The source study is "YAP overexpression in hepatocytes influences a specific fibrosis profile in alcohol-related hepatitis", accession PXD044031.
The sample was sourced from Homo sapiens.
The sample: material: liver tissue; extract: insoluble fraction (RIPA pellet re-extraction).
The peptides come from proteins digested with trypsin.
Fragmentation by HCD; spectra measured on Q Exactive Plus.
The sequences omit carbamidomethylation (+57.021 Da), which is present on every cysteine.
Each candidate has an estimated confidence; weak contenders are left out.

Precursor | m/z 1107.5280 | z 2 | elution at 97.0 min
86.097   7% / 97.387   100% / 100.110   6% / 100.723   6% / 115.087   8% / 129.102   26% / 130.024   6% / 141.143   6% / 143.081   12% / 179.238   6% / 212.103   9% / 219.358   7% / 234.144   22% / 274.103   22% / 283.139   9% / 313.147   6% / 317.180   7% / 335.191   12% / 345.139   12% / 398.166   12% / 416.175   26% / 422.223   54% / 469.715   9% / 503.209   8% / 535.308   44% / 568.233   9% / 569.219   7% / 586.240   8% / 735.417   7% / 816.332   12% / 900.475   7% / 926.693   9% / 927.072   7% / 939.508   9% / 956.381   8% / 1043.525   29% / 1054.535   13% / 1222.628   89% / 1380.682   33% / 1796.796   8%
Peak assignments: 234.144 (y2 +KS); 335.191 (y3 +T); 422.223 (y4 +S); 535.308 (y5 +L); 735.417 (y7 +TV); 939.508 (y9 +GF); 1054.535 (y10 +D); 1222.628 (y12 +PA); 1380.682 (y14 +GT); 143.081 (b2 +AA); 416.175 (b5 +SAD); 503.209 (b6 +S); 317.180 (y3-H2O); 212.103 (b3-H2O); 283.139 (b4-H2O); 398.166 (b5-H2O); 586.240 (b7-H2O); 816.332 (b9-H2O); 115.087 (a2); 274.103 (int. SAD); 345.139 (int. ASAD); 86.097 (immonium L/I)
Call: AASADSTTEGTPADGFTVLSTKS (0.99)
Modified residues: none
Molecular formula: C92H148N24O39
Share of listed intensity explained: 63%
Bonds covered: 12 of 22
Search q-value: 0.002
Neutral mass: 2213.041 Da
Peptide ends: one end was not made by the enzyme